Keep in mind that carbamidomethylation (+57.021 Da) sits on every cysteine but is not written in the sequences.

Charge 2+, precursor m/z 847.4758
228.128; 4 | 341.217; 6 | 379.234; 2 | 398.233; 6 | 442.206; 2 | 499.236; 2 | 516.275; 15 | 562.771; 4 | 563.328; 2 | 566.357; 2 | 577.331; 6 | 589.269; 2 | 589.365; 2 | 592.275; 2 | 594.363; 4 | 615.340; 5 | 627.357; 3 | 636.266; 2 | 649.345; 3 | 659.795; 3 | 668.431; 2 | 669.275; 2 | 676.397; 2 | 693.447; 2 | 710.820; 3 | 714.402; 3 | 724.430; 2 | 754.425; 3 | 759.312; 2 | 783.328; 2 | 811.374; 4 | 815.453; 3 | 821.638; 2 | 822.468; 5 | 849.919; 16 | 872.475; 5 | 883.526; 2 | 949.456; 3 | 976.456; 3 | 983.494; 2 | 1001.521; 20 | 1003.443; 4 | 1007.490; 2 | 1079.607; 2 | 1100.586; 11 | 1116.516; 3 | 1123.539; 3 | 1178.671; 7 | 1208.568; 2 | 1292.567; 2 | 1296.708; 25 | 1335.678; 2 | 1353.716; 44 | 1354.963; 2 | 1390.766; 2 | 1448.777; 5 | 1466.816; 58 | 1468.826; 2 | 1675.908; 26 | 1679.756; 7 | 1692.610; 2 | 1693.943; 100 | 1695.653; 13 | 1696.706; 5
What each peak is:
y5 516.28
y6 615.34
y7 714.40
y8 815.45
y9 872.48
y10 1001.52
y11 1100.59
y13 1296.71
y14 1353.72
y15 1466.82
b3 341.22
b4 398.23
b6 594.36
b8 822.47
b11 1079.61
b12 1178.67
y10-18 983.49
y15-18 1448.78
b6-17 577.33
b7-17 676.40
precursor 1693.94
Plausible peptides:
1. NILGPVVEGTVVPNGTK (0.99)
Mods: none
Calculated mass: 1692.9410 Da
Precursor error: -2.4 ppm
Protein match: 2-methylcitrate dehydratase (PDIGIT_LOCUS12293, A0A9W4UQH8)
Residues: 118-134
Residues the ladder does not order: N1-I2, P5-V6, P13-K17

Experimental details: The sample was sourced from Periconia digitata. Experimental condition: strain: Y3 (CNCM I-4278); material: mycelium. Digestion: trypsin. Source instrument: timsTOF Pro.